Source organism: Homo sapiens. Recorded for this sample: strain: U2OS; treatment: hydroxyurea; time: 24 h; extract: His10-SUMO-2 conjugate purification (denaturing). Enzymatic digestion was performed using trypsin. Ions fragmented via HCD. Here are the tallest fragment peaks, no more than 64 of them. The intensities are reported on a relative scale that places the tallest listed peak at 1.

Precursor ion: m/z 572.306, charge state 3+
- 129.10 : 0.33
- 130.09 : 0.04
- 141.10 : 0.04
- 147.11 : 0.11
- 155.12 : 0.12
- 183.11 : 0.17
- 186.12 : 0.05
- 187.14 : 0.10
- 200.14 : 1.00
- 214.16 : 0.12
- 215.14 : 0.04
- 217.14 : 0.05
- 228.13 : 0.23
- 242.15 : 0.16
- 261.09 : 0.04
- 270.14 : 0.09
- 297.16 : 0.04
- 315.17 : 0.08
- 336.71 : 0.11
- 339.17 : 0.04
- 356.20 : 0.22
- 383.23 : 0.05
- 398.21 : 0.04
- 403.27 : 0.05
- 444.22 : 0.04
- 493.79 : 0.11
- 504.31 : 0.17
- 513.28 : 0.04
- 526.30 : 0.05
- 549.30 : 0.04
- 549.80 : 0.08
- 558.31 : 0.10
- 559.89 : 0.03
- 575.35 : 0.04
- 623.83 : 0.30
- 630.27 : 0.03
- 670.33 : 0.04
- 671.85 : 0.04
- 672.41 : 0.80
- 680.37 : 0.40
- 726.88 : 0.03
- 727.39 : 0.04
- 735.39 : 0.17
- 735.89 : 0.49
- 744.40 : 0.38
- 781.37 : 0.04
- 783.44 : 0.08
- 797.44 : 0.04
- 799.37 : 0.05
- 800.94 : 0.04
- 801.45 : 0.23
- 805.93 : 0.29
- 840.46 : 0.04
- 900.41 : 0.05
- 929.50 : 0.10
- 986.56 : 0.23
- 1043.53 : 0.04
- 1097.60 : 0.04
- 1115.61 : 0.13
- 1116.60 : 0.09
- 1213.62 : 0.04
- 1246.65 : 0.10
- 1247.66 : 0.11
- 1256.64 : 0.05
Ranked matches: {"NLQLMEGKEPATGAKK": "90%"}
Modifications: none
Calculated monoisotopic mass: 1713.9084 Da
Cleavages seen: 12 of 15
Source protein: Breast cancer type 1 susceptibility protein (BRCA1, P38398)
Measured neutral mass: 1713.896 Da
Order not shown by the fragments: G7-K8, G13-K15
Interpreted peaks: 200.14 [a2+] | 672.41 [y7+] | 735.89 [y14-NH3++] | 680.37 [y13++] | 744.40 [y14++] | 129.10 [y1-H2O+] | 623.83 [y12++] | 228.13 [b2+] | 986.56 [y10+] | 801.45 [y8+] | 356.20 [b3+] | 735.39 [y14-H2O++] | 504.31 [y5+] | 242.15 [internal LQ] | 1115.61 [y11+] | 214.16 [internal LQ-CO] | 336.71 [y7++] | 493.79 [y10++] | 147.11 [y1+] | 1247.66 [y12+ 13C] | 558.31 [y11++] | 1246.65 [y12+] | 270.14 [internal PAT] | 315.17 [internal EGK] | 783.44 [y8-H2O+] | 549.80 [y11-NH3++] | 526.30 [internal PATGAK] | 403.27 [y4+] | 186.12 [internal GK] | 671.85 [y13-NH3++] | 1097.60 [y11-H2O+] | 130.09 [y1-NH3+] | 1043.53 [b9+] | 339.17 [b3-NH3+] | 549.30 [y11-H2O++] | 800.94 [y15++] | 297.16 [internal EGK-H2O] | 261.09 [internal ME] | 575.35 [y6+]